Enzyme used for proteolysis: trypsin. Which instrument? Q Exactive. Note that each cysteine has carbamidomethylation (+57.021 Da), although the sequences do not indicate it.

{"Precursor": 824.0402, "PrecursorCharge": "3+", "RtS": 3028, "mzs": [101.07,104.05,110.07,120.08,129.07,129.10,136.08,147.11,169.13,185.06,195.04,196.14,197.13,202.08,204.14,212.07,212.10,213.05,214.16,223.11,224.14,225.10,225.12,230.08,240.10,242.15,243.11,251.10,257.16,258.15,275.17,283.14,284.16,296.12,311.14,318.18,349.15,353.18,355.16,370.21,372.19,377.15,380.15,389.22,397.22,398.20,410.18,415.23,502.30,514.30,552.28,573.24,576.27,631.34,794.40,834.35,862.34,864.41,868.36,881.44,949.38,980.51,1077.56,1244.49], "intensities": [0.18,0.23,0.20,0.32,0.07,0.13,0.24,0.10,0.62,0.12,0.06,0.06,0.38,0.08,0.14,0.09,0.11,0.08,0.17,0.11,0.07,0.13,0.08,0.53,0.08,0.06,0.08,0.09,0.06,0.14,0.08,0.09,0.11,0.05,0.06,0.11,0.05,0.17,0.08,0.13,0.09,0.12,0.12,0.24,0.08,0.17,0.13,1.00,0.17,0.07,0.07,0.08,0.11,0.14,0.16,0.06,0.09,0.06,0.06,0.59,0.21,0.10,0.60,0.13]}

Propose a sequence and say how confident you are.
DNFYGQHSPDTMPVSYELNQK [99%]

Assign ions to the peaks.
147.11 -> y1+, 275.17 -> y2+, 389.22 -> y3+, 502.30 -> y4+, 631.34 -> y5+, 794.40 -> y6+, 881.44 -> y7+, 980.51 -> y8+, 1077.56 -> y9+, 230.08 -> b2+, 377.15 -> b3+, 862.34 -> b7+, 949.38 -> b8+, 129.10 -> y1-H2O+, 257.16 -> y2-H2O+, 258.15 -> y2-NH3+, 372.19 -> y3-NH3+, 864.41 -> y7-NH3+, 212.07 -> b2-H2O+, 213.05 -> b2-NH3+, 1244.49 -> b11-H2O+, 202.08 -> a2+, 349.15 -> a3+, 834.35 -> a7+, 169.13 -> PV-CO internal, 197.13 -> PV internal, 223.11 -> SY-CO internal, 225.10 -> HS internal, 243.11 -> NQ internal, 251.10 -> SY internal, 284.16 -> PVS internal, 380.15 -> SYE internal, 410.18 -> GQHS internal, 576.27 -> PVSYE internal, 101.07 -> immonium Q, 104.05 -> immonium M, 110.07 -> immonium H, 120.08 -> immonium F, 136.08 -> immonium Y
Likely also present: QLQQADTFSLVPNGK/2 at m/z 823.43, with 204.14 -> y2+, 242.15 -> b2+, 318.18 -> y3+, 370.21 -> b3+, 415.23 -> y4+, 514.30 -> y5+